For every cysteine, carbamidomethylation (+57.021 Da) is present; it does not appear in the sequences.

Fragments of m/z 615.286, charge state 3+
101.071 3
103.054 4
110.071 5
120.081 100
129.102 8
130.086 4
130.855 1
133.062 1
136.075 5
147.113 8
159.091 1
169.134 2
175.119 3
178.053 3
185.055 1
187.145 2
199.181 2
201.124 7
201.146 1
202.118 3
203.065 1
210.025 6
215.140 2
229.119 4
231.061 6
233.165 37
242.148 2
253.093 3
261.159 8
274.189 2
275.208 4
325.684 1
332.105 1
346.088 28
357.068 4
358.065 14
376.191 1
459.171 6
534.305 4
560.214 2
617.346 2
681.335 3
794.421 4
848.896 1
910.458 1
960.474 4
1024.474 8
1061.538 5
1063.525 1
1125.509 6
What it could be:
- FLDDDLTDDIM(ox)CVKK (prob. 0.99)
Monoisotopic mass: 1842.8380 Da | Matched intensity: 77% | Backbone bonds with an ion: 10 of 14 | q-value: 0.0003 | Organism: Bos taurus
Fragment matches: 147.113 (y1); 275.208 (y2); 534.305 (y4); 681.335 (y5); 794.421 (y6); 1024.474 (y8); 1125.509 (y9); 848.896 (y14(2+)); 261.159 (b2); 376.191 (b3); 129.102 (y1-18); 130.086 (y1-17); 617.346 (y5-64); 960.474 (y8-64); 233.165 (a2); 187.145 (internal LT-28); 201.124 (internal LD-28); 203.065 (internal DD-28); 215.140 (internal LT); 229.119 (internal LD); 231.061 (internal DD); 332.105 (internal TDD); 346.088 (internal DDD); 459.171 (internal LDDD); 120.081 (Imm-F)

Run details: Digestion enzyme: trypsin. The experiment used Orbitrap Fusion as its mass spectrometer. Fragment m/z values are singly charged equivalents where a charge could be assigned, and as recorded otherwise.